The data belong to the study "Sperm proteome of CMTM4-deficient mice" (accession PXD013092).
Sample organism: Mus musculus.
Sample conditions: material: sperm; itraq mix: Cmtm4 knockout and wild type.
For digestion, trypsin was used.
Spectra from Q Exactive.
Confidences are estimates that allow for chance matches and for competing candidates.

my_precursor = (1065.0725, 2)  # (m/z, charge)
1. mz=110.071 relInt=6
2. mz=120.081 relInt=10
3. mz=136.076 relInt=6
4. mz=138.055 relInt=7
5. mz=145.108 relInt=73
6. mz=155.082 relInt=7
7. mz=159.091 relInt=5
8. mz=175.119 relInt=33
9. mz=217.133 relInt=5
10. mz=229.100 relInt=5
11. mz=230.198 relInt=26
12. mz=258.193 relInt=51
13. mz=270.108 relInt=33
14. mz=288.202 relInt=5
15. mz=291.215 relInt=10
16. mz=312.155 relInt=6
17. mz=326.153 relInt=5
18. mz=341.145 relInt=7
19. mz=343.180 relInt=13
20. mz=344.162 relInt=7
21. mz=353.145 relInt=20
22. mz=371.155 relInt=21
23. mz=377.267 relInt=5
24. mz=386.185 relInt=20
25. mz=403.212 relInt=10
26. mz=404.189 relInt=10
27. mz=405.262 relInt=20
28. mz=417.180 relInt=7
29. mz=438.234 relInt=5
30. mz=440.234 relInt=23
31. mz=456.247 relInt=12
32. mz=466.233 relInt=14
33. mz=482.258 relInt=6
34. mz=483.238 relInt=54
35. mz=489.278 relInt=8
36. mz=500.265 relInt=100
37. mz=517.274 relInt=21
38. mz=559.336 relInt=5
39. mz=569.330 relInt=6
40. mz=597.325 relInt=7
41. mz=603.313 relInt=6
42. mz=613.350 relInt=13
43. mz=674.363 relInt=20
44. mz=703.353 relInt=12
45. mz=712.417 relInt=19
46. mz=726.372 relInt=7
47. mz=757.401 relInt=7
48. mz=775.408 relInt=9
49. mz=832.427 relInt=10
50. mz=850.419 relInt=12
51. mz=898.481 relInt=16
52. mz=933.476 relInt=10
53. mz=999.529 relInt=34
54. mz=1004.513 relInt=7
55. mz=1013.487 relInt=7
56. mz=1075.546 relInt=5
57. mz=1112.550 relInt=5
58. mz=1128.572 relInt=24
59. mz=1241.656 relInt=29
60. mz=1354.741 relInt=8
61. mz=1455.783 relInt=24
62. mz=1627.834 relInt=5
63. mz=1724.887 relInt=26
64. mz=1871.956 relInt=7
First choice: (+144.10)-IFPGDTILETGEVIPPMR - confident, 99%
Modifications: an iTRAQ 4-plex tag on the N-terminus; Calculated mass: 2128.1360 Da; Matched intensity: 73%; Bond coverage: 15 of 17; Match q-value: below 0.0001; Taxon: Mus musculus; Precursor neutral mass: 2128.130 Da; Order taken from the database: G11-E12, P16-M17
Explained peaks:
1. mz=110.071 relInt=6 id=?
2. mz=120.081 relInt=10 id=imm. F
3. mz=136.076 relInt=6 id=?
4. mz=138.055 relInt=7 id=?
5. mz=145.108 relInt=73 id=tag ion
6. mz=155.082 relInt=7 id=internal PG
7. mz=159.091 relInt=5 id=?
8. mz=175.119 relInt=33 id=y1
9. mz=217.133 relInt=5 id=?
10. mz=229.100 relInt=5 id=internal PM
11. mz=230.198 relInt=26 id=a1
12. mz=258.193 relInt=51 id=b1
13. mz=270.108 relInt=33 id=internal PGD
14. mz=288.202 relInt=5 id=?
15. mz=291.215 relInt=10 id=?
16. mz=312.155 relInt=6 id=?
17. mz=326.153 relInt=5 id=internal PPM
18. mz=341.145 relInt=7 id=?
19. mz=343.180 relInt=13 id=?
20. mz=344.162 relInt=7 id=?
21. mz=353.145 relInt=20 id=?
22. mz=371.155 relInt=21 id=internal PGDT
23. mz=377.267 relInt=5 id=a2
24. mz=386.185 relInt=20 id=y3-NH3
25. mz=403.212 relInt=10 id=y3
26. mz=404.189 relInt=10 id=?
27. mz=405.262 relInt=20 id=b2
28. mz=417.180 relInt=7 id=internal FPGD
29. mz=438.234 relInt=5 id=?
30. mz=440.234 relInt=23 id=?
31. mz=456.247 relInt=12 id=?
32. mz=466.233 relInt=14 id=?
33. mz=482.258 relInt=6 id=y4-H2O
34. mz=483.238 relInt=54 id=y4-NH3
35. mz=489.278 relInt=8 id=?
36. mz=500.265 relInt=100 id=y4
37. mz=517.274 relInt=21 id=?
38. mz=559.336 relInt=5 id=b4
39. mz=569.330 relInt=6 id=?
40. mz=597.325 relInt=7 id=internal PGDTIL
41. mz=603.313 relInt=6 id=?
42. mz=613.350 relInt=13 id=y5
43. mz=674.363 relInt=20 id=b5
44. mz=703.353 relInt=12 id=?
45. mz=712.417 relInt=19 id=y6
46. mz=726.372 relInt=7 id=?
47. mz=757.401 relInt=7 id=b6-H2O
48. mz=775.408 relInt=9 id=b6
49. mz=832.427 relInt=10 id=?
50. mz=850.419 relInt=12 id=?
51. mz=898.481 relInt=16 id=y8
52. mz=933.476 relInt=10 id=?
53. mz=999.529 relInt=34 id=y9
54. mz=1004.513 relInt=7 id=?
55. mz=1013.487 relInt=7 id=?
56. mz=1075.546 relInt=5 id=?
57. mz=1112.550 relInt=5 id=?
58. mz=1128.572 relInt=24 id=y10
59. mz=1241.656 relInt=29 id=y11
60. mz=1354.741 relInt=8 id=y12
61. mz=1455.783 relInt=24 id=y13
62. mz=1627.834 relInt=5 id=y15
63. mz=1724.887 relInt=26 id=y16
64. mz=1871.956 relInt=7 id=y17